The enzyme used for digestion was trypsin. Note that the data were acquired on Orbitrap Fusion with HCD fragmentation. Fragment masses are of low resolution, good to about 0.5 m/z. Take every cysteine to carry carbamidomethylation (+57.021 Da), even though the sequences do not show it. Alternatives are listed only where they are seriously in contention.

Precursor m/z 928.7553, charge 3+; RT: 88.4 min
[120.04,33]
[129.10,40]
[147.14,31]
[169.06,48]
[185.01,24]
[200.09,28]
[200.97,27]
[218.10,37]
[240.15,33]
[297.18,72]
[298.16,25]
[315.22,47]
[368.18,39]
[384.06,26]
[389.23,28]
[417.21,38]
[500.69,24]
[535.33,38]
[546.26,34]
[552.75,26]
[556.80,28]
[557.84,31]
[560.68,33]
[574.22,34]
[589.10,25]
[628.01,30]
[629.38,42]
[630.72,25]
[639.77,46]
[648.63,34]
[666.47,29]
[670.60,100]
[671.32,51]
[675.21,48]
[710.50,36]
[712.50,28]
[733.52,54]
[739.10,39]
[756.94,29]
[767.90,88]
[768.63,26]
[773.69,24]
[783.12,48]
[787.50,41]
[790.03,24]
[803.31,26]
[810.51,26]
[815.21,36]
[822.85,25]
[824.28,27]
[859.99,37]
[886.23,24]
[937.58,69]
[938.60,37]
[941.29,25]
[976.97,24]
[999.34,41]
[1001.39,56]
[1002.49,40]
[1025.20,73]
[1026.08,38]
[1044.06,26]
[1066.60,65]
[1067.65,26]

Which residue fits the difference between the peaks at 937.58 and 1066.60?
The gap comes to 129.02. The residue that fits is glutamate (E), residue mass 129.04.

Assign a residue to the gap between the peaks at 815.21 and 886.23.
Observed difference: 71.02. Matching residue: alanine (A). Residue mass: 71.04.

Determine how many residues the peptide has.
Length: 26 residues.

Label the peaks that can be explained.
120.04 F immonium, 129.10 y1-H2O, 147.14 y1, 200.09 y2-H2O, 218.10 y2, 384.06 b4-H2O, 500.69 b9^2+, 733.52 y7, 767.90 b14^2+, 815.21 b7, 824.28 b15^2+, 859.99 b16^2+, 886.23 b8, 937.58 y9, 938.60 y9 M+1, 999.34 b9, 1066.60 y10, 1067.65 y10 M+1

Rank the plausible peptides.
SGPCM[Oxidation]HEAIFSDEGLAEGFSTIDVAK, 99%

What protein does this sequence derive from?
glycine dehydrogenase (aminomethyl-transferring) (gcvPB, A0A7Y7UQV4, Sphingomonas sanguinis), residues 407 to 432; it is shared, with other genes numbering 3.

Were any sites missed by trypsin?
None present.